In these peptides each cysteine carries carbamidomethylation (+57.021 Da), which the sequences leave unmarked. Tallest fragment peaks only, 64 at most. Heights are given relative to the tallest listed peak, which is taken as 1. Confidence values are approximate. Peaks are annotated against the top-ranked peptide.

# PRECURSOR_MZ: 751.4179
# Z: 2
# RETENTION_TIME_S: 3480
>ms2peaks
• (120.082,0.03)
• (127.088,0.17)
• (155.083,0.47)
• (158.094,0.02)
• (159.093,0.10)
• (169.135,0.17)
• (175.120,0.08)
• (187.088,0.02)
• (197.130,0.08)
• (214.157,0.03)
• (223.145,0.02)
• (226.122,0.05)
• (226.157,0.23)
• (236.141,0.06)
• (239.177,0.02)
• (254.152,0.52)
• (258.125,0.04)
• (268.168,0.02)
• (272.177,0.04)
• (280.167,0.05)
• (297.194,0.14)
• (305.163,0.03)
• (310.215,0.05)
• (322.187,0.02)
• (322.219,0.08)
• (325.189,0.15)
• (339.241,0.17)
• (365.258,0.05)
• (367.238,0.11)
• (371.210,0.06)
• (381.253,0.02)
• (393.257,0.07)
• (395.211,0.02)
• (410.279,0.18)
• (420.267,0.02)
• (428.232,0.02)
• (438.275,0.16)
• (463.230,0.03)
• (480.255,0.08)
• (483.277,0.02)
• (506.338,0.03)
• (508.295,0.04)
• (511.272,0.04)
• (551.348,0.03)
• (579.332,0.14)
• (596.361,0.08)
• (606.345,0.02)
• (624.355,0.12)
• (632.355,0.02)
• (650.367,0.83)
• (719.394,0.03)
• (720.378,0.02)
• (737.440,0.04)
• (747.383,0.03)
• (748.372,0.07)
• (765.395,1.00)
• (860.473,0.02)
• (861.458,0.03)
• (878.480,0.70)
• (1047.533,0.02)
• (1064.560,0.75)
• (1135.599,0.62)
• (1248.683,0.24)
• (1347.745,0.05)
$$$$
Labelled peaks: 175.120 y1 +R, 322.187 y2 +F, 579.332 y5 +VSA, 650.367 y6 +A, 765.395 y7 +N(+0.98), 878.480 y8 +I, 1064.560 y9 +W, 1135.599 y10 +A, 1248.683 y11 +L, 1347.745 y12 +V, 155.083 b2 +GP, 254.152 b3 +V, 367.238 b4 +L, 438.275 b5 +A, 624.355 b6 +W, 737.440 b7 +I, 158.094 y1-NH3, 305.163 y2-NH3, 463.230 y4-NH3, 632.355 y6-H2O, 747.383 y7-H2O, 748.372 y7-NH3, 860.473 y8-H2O, 861.458 y8-NH3, 1047.533 y9-NH3, 236.141 b3-H2O, 420.267 b5-H2O, 606.345 b6-H2O, 127.088 a2, 226.157 a3, 339.241 a4, 410.279 a5, 596.361 a6, 169.135 PV-CO internal, 197.130 PV internal, 258.125 AW internal, 310.215 PVL internal, 371.210 LAW internal, 381.253 PVLA internal, 120.082 imm(F), 159.093 imm(W)
Suggested sequence: GPVLAWIN(+0.98)AVSAFR
Certainty: near certain
Also possible: none in contention
Mods: deamidation on N8
Molecular formula: C71H108N18O18
Error: +8.2 ppm
Intensity explained: 88%
Taxon: Homo sapiens
Order taken from the database: G1-P2, V10-A12

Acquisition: This sample is of Homo sapiens origin. Enzyme used for proteolysis: trypsin. Spectra were acquired by HCD fragmentation.